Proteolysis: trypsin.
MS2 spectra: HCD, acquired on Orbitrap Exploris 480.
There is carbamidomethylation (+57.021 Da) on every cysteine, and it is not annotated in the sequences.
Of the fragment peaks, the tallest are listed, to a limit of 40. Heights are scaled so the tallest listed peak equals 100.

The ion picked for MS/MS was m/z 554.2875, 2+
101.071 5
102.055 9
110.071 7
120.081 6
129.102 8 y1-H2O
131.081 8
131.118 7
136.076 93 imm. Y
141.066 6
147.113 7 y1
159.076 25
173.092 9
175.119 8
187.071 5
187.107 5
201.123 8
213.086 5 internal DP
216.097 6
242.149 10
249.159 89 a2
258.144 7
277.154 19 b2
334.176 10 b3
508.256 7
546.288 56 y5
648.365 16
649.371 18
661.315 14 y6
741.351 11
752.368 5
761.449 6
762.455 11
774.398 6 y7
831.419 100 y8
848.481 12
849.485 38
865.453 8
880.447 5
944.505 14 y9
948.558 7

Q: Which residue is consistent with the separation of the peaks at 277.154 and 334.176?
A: Observed 57.022, residue mass 57.021, matched to glycine (G).

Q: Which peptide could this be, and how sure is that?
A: YLGLDPNSTK (prob. 0.99)

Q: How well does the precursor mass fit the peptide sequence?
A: m/z calculated: 554.2877. Resulting error: -0.3 ppm.